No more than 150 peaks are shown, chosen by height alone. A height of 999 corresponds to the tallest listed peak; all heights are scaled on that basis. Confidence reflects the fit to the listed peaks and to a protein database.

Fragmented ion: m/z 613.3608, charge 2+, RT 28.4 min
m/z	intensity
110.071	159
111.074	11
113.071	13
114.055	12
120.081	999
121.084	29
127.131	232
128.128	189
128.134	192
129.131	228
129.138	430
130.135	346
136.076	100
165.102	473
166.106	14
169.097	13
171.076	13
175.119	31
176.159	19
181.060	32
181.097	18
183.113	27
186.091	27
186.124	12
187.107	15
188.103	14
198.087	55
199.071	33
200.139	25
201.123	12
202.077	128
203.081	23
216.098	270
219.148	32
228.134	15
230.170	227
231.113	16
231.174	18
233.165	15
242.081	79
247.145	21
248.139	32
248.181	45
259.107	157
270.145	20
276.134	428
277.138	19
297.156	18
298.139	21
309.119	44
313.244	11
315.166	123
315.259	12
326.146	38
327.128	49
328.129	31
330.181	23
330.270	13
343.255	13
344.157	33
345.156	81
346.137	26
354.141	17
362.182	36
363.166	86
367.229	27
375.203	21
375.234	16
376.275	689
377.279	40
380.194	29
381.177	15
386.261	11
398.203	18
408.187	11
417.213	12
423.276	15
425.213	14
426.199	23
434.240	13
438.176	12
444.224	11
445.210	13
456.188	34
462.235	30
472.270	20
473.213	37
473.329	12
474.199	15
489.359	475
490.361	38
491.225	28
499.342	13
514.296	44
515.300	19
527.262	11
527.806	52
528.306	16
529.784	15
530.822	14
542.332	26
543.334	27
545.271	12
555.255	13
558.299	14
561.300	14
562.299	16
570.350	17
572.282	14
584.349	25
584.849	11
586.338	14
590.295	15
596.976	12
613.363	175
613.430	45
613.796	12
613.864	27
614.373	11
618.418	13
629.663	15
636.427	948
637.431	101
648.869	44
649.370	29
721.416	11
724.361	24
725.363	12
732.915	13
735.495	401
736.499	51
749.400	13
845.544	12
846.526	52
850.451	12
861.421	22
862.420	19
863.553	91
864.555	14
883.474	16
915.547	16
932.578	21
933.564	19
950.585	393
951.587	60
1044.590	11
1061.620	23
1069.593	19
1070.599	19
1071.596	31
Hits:
1) FQSQVFIK[TMT6plex] (almost certain)
PTMs: a TMT 6/10/11-plex tag on K8 | Molecular formula: C56[13C]4H93N12[15N]O14 | Calculated monoisotopic mass: 1224.7069 Da | Error: +0.1 ppm | Backbone bonds with an ion: 6 of 7 | Protein: TonB-dependent receptor (EU348_04490, A0A411DJE1) | Measured neutral mass: 1224.707 Da
Fragment matches: {"376.28": "y1 +K[TMT6plex]", "489.36": "y2 +I", "636.43": "y3 +F", "735.50": "y4 +V", "863.55": "y5 +Q", "950.59": "y6 +S", "276.13": "b2 +FQ", "363.17": "b3 +S", "491.23": "b4 +Q", "590.30": "b5 +V", "850.45": "b7 +FI", "618.42": "y3-H2O", "846.53": "y5-NH3", "932.58": "y6-H2O", "933.56": "y6-NH3", "1061.62": "y7-NH3", "530.82": "y7-H2O²⁺", "259.11": "b2-NH3", "345.16": "b3-H2O", "346.14": "b3-NH3", "473.21": "b4-H2O", "474.20": "b4-NH3", "572.28": "b5-H2O", "248.14": "a2", "562.30": "a5", "613.36": "p²⁺", "188.10": "int(QS-CO)", "198.09": "int(QS-H2O)", "200.14": "int(QV-CO)", "216.10": "int(QS)", "219.15": "int(VF-CO)", "228.13": "int(QV)", "247.15": "int(VF)", "297.16": "int(SQV-H2O)", "315.17": "int(SQV)", "326.15": "int(QSQ-H2O)", "344.16": "int(QSQ)", "375.20": "int(QVF)", "462.24": "int(SQVF)", "120.08": "imm F", "230.17": "tag ion", "127.13": "reporter ion", "128.13": "reporter ion", "128.13": "reporter ion", "129.13": "reporter ion", "129.14": "reporter ion", "130.14": "reporter ion", "121.08": "imm F M+1", "231.17": "tag ion M+1", "277.14": "b2 M+1", "377.28": "y1 M+1", "490.36": "y2 M+1", "613.86": "p²⁺ M+1", "637.43": "y3 M+1", "736.50": "y4 M+1", "864.56": "y5 M+1", "951.59": "y6 M+1"}

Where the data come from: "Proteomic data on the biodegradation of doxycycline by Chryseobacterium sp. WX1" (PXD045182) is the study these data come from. The material is from Chryseobacterium sp. P567. Peptides were generated by digestion with trypsin. Acquired on Orbitrap Exploris 480 with HCD.